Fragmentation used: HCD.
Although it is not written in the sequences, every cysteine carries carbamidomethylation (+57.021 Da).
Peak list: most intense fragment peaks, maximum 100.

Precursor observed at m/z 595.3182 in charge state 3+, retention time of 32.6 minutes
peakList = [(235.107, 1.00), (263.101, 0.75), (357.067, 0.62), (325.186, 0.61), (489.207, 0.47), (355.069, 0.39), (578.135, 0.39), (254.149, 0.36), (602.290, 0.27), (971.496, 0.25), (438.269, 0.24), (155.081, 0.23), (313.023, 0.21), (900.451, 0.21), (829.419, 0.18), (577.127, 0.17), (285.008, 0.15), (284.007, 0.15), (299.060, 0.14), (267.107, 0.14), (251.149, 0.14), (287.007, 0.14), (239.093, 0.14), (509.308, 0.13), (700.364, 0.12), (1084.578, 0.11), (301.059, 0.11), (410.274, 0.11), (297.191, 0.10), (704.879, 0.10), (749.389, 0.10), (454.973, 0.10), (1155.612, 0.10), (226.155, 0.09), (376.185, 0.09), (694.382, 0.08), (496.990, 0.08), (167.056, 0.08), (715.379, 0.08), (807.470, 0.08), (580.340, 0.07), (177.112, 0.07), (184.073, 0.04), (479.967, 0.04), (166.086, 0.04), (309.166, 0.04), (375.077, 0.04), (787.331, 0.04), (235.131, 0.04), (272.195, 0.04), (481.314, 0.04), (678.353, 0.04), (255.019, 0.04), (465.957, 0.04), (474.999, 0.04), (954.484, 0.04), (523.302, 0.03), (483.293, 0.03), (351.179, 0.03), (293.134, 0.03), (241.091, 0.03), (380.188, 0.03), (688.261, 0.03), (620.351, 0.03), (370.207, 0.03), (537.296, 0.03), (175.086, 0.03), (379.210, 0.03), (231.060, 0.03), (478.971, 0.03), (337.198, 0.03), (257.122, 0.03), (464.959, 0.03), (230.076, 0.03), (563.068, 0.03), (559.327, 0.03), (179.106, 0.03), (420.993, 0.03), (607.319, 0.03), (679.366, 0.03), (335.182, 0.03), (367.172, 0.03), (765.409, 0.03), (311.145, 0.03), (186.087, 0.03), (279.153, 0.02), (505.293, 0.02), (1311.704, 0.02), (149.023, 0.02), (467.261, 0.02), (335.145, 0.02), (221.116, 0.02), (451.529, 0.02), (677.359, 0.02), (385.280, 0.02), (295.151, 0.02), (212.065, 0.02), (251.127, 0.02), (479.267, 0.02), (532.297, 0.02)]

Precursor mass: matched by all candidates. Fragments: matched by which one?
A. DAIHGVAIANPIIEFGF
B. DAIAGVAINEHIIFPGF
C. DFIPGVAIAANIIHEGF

Choice C, DFIPGVAIAANIIHEGF. In terms of matched b and y ions, the counts are 1 for A, 2 for B and 14 for C.

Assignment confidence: very strong
Assignments: y1 = 166.086 | a2 = 235.107 | int PGV = 254.149 | int AAN = 257.122 | b2 = 263.101 | int PGVA = 325.186 | int IAAN = 370.207 | b3 = 376.185 | int IHE = 380.188 | int PGVAI = 438.269 | y4 = 489.207 | int PGVAIA = 509.308 | y5 = 602.290 | b7 = 700.364 | y14^2 = 704.879 | y6 = 715.379 | y7 = 829.419 | y8 = 900.451 | y9 = 971.496 | y10 = 1084.578 | y11 = 1155.612 | y13 = 1311.704